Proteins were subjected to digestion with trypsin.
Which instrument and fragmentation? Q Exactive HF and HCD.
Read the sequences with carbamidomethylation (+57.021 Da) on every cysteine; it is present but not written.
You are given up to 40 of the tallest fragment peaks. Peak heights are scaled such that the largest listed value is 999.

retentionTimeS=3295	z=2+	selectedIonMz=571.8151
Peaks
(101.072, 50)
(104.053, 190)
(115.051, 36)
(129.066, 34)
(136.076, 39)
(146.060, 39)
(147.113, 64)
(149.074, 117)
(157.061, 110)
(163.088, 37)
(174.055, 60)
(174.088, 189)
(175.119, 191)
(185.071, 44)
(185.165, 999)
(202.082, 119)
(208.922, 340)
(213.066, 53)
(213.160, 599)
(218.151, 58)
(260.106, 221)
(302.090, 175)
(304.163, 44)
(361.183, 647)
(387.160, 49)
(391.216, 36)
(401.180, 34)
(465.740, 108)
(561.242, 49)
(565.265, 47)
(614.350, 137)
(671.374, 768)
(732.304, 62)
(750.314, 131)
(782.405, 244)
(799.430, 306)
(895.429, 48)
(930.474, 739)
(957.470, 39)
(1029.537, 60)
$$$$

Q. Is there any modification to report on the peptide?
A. No, nothing to report.

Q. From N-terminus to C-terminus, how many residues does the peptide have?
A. It has 11 residues.

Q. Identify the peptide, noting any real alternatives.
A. IVMQGGPELAK [0.99]

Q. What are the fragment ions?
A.
101.072 Q immonium
104.053 M immonium
115.051 internal GG
147.113 y1
185.165 a2
213.160 b2
218.151 y2
260.106 internal MQ
391.216 y8-18^2
465.740 y9^2
614.350 y6
671.374 y7
782.405 y8-17
799.430 y8
930.474 y9
1029.537 y10

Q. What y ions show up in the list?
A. y1, y2, y6, y7, y8, y9 and y10.